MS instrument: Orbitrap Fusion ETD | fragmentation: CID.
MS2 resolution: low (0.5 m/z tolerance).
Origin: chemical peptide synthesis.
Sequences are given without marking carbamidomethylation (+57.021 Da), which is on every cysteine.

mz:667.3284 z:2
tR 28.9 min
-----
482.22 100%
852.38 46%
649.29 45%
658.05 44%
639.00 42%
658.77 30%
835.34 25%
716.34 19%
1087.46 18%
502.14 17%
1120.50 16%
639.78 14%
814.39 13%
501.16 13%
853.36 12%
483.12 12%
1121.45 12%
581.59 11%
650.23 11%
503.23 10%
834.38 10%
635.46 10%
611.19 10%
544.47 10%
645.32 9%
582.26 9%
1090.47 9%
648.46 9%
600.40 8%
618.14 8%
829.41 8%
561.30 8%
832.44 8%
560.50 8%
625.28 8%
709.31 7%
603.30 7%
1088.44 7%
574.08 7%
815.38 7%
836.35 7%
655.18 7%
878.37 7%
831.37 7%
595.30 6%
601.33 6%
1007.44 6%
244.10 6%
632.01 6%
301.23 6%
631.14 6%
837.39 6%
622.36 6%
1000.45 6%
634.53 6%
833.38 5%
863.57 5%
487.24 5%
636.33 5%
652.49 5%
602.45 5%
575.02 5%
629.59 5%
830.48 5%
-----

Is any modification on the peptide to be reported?
None to report.

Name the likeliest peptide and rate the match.
FVSYQNIPTHQ 99%

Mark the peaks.
482.22 y4
595.30 y5
709.31 y6
1000.45 y8
1087.46 y9
544.47 y9 2+
625.28 b5
852.38 b7
834.38 b7-H2O
835.34 b7-NH3
658.05 p-H2O 2+
483.12 y4 13C
836.35 b7-NH3 13C
853.36 b7 13C
1088.44 y9 13C

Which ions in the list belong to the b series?
b5 and b7.

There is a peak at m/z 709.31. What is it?
The signal at m/z 709.31 is annotated y6: the last 6 residues (NIPTHQ), charge 1+.

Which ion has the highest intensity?
For m/z 482.22, the assignment is y4: the last 4 residues (PTHQ), charge 1+.

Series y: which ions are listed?
y4, y5, y6, y8 and y9.